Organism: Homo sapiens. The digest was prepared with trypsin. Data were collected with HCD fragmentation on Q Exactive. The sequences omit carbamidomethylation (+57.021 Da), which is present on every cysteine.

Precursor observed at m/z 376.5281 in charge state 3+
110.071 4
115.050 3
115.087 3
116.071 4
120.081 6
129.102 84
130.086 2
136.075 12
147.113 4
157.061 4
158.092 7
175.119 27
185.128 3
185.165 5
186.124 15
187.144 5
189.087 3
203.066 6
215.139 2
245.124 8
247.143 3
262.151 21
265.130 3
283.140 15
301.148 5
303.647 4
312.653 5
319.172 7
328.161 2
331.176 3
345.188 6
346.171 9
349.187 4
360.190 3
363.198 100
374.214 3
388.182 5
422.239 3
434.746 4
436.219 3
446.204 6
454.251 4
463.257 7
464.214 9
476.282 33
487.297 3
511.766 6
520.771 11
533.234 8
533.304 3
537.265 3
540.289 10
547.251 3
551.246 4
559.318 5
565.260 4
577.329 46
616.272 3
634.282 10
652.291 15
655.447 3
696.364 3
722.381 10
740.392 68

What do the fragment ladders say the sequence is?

Converting the precursor at m/z 376.5281 (3+) to neutral mass gives 1126.562 Da.

Reading the y ions from the C-terminus, with water plus a proton (19.018) as the start:
y1 175.119: +156.101 = R
y2 262.151: +87.032 = S
y3 363.198: +101.047 = T
y4 476.282: +113.084 = L/I
y5 577.329: +101.047 = T
y6 740.392: +163.063 = Y
From the final y ion to the whole peptide (MH+): 387.18 = a gap of unknown composition

b series from the N-terminal end, starting value H+ (1.007):
b2 203.066: +202.059 = perhaps A + M, or D + S (order unknown)
b4 388.182: +185.116 = perhaps G + K (order unknown)
b5 551.246: +163.064 = Y
b6 652.291: +101.045 = T

Together the steps give [202.059][185.116]YTLTSR, with each open stretch written as its mass. L = Leu or Ile.

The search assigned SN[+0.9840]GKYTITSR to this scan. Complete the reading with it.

- SN[+0.9840]: calculated 202.059, observed 202.059
- GK: calculated 185.116, observed 185.116
The whole peptide comes to 1126.562 Da, against 1126.562 measured.

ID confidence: 99%
What each peak is: 136.075 = imm Y, 158.092 = y1-NH3, 175.119 = y1, 186.124 = int(GK), 187.144 = int(TI-CO), 189.087 = int(TS), 203.066 = b2, 215.139 = int(TI), 245.124 = y2-NH3, 262.151 = y2, 301.148 = int(N[+0.9840]GK), 345.188 = y3-H2O, 346.171 = y3-NH3, 349.187 = int(GKY), 363.198 = y3, 388.182 = b4, 434.746 = y7 2+, 454.251 = y8-H2O 2+, 463.257 = y8 2+, 464.214 = int(N[+0.9840]GKY), 476.282 = y4, 511.766 = y9-H2O 2+, 520.771 = y9 2+, 533.234 = b5-H2O, 551.246 = b5, 559.318 = y5-H2O, 577.329 = y5, 634.282 = b6-H2O, 652.291 = b6, 722.381 = y6-H2O, 740.392 = y6